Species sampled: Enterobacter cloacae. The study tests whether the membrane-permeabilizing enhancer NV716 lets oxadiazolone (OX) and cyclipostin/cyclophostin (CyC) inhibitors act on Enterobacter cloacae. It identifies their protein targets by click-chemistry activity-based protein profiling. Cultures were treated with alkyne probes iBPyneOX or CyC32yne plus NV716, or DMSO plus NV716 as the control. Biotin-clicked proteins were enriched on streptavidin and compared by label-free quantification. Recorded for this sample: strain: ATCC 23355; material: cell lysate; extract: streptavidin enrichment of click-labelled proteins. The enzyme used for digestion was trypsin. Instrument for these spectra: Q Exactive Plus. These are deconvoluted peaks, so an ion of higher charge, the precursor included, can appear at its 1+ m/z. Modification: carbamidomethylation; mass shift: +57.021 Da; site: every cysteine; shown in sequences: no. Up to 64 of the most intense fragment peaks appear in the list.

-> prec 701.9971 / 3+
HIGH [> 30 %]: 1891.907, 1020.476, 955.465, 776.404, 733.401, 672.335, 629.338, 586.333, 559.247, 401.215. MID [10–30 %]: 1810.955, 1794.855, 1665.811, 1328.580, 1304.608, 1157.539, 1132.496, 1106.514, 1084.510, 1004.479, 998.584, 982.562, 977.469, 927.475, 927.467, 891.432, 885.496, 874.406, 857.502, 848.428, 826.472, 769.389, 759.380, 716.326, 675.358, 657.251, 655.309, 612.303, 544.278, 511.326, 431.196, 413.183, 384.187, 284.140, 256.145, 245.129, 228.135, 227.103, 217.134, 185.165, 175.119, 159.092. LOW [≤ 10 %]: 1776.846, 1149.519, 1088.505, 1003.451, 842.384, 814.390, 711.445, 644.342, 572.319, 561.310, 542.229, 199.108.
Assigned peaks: 159.092 Imm-W; 175.119 y1+; 199.108 PE-CO internal; 227.103 PE internal; 256.145 PW-CO internal; 284.140 PW internal; 384.187 y3-NH3+; 401.215 y3+; 413.183 PWE internal; 431.196 PGFE internal; 542.229 PWEE internal; 544.278 b5+; 559.247 PGFEQ internal; 572.319 y4+; 629.338 y5+; 644.342 a6+; 655.309 b6-NH3+; 657.251 PWEED internal; 672.335 b6+; 759.380 y6-NH3+; 769.389 b7+; 776.404 y6+; 874.406 y7-NH3+; 891.432 y7+; 927.475 a8+; 955.465 b8+; 1003.451 y8-NH3+; 1020.476 y8+; 1084.510 b9+; 1132.496 y9-NH3+; 1149.519 y9+; 1328.580 b11+
Best match: IPGFEQPWEEDFGK(carb)PER
How sure: 90%
Alternative assignments: -
Bonds covered: 11 of 16
Precursor neutral mass: 2102.969 Da
Residues the ladder does not order: I1-E5, P15-E16